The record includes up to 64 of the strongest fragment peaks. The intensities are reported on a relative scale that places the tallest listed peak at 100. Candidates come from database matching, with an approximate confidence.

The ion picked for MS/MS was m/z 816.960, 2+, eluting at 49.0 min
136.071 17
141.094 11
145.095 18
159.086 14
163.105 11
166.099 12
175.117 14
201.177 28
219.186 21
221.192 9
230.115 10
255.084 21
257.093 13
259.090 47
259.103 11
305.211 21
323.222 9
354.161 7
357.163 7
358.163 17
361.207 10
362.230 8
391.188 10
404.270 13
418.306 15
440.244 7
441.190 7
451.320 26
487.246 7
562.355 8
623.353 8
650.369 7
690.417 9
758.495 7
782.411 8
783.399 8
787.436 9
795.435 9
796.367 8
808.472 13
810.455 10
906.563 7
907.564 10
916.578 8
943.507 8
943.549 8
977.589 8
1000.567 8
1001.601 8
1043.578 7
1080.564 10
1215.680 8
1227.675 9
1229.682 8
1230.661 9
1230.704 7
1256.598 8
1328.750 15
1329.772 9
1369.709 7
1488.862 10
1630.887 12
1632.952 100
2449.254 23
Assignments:
y1 +R: 175.117
y2 +W: 361.207
y7: 943.549
y8 +G: 1000.567
y10 +NL: 1227.675
b4: 690.417
b6 +LL: 916.578
precursor-NH3^2: 808.472
precursor: 1632.952
Proposed peptide: (itraq8)-TNLGLLLNEWR
Probability correct: 90%
Bond coverage: 6 of 10; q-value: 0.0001

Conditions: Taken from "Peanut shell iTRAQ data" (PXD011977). The sample derives from Arachis hypogaea. Sample details: run type: fraction series; material: shell; extract: high-pH reversed-phase peptide fraction; itraq channels: mixed treatment conditions. Protein cleavage by trypsin. The instrument used was TripleTOF 5600.